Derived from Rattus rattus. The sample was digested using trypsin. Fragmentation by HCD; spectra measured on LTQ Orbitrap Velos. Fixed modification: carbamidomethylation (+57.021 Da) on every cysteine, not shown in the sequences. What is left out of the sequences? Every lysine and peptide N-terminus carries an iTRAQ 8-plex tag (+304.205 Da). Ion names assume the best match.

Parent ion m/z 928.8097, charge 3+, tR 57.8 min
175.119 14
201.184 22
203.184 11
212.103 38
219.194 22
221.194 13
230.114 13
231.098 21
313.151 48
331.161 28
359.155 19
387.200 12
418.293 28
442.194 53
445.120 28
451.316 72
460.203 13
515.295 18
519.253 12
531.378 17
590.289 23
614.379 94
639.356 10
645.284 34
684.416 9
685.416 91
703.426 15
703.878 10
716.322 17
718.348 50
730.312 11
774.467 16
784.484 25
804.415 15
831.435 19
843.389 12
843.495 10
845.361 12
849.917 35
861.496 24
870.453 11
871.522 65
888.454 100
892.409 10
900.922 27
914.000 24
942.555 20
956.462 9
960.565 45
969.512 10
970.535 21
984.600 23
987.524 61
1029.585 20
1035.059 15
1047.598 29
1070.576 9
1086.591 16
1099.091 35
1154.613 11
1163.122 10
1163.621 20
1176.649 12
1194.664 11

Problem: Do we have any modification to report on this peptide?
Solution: No reportable modification.

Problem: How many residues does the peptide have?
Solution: 23 residues long.

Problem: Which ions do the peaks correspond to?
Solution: y1 +R 175.119, y4 +NTE 519.253, y5 +A 590.289, y6 +Q 718.348, y7 +I 831.435, y8 +G 888.454, y9 +V 987.524, y10 +V 1086.591, b1 +L 418.293, b2 +L 531.378, b4 +GD 703.426, b5 +A 774.467, b6 +S 861.496, b7 +V 960.565, b8 +S 1047.598, b9 +F 1194.664, y3-H2O 387.200, y9-H2O 969.512, b4-H2O 685.416, b6-H2O 843.495, b7-H2O 942.555, b8-H2O 1029.585, b9-H2O 1176.649, internal TE 231.098

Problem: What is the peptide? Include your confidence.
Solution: {"LLGDASVSFTENCVVGIQANTER": "99%"}